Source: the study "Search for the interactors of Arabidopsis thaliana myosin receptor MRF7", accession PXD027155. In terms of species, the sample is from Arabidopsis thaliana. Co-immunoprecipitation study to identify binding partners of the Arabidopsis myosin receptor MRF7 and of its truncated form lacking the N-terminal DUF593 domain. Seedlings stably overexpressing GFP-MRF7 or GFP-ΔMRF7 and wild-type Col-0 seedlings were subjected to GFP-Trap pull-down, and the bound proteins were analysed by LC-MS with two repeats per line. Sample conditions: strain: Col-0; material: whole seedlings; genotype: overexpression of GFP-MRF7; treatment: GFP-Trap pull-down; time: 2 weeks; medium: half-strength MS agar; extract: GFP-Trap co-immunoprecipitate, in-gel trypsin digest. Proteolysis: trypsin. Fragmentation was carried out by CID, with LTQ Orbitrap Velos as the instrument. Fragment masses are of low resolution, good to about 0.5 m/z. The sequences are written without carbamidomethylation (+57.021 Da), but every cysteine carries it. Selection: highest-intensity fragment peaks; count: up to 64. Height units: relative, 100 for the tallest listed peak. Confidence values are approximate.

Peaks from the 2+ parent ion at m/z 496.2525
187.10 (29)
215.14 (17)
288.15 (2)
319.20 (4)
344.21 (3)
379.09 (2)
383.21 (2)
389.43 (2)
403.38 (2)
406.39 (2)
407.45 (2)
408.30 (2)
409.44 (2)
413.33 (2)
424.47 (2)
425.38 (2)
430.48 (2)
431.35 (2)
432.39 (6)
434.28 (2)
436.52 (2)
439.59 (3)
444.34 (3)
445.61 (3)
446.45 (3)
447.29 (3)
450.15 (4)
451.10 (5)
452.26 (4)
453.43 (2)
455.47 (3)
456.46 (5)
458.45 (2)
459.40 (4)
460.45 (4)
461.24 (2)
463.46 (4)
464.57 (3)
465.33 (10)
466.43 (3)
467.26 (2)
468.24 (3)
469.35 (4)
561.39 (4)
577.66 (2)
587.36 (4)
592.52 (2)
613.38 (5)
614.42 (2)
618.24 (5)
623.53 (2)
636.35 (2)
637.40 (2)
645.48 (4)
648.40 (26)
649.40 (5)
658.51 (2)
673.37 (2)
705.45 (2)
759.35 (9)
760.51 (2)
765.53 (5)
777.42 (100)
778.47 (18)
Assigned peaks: 319.20 is y3 +GDK, 432.39 is y4 +L, 561.39 is y5 +E, 648.40 is y6 +S, 777.42 is y7 +E, 215.14 is b2 +TL, 344.21 is b3 +E, 431.35 is b4 +S, 673.37 is b6 +EL, 759.35 is y7-18, 413.33 is b4-18, 187.10 is a2, 649.40 is y6 isotope, 760.51 is y7-18 isotope, 778.47 is y7 isotope
Possible peptides:
#1 TLESELGDK	99%
Chemical formula: C41H70N10O18; Explained intensity: 61%; Cleavages seen: 5 of 8; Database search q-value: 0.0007